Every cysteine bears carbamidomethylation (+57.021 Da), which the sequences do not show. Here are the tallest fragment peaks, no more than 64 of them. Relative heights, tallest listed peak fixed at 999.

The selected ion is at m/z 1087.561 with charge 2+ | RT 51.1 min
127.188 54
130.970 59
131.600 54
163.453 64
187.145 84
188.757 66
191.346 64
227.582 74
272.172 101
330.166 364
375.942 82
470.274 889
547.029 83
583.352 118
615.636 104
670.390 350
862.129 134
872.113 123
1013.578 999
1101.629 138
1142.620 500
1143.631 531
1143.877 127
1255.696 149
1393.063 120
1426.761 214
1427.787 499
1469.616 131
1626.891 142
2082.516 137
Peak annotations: {"a2": 187.15, "y2": 272.17, "b3": 330.17, "y4": 470.27, "y5": 583.35, "y6": 670.39, "y9": 1013.58, "y10": 1142.62, "y10 isotope": 1143.63, "y11": 1255.70, "y13": 1426.76, "y15": 1626.89}
Rank 1: TLDMSSLGNIEPFVSIPTPR
Confidence: 99%
Alternatives: none
Modified residues: none | Formula: C96H156N24O31S | Theoretical neutral mass: 2173.1089 Da | Explained intensity: 68% | Precursor neutral mass: 2173.107 Da | Residues whose order the peaks leave open: T1-D3, M4-S5, S6-L7, G8-N9, P12-V14, P17-T18, P19-R20

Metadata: Sample: Homo sapiens. The peptide ions were fragmented by HCD.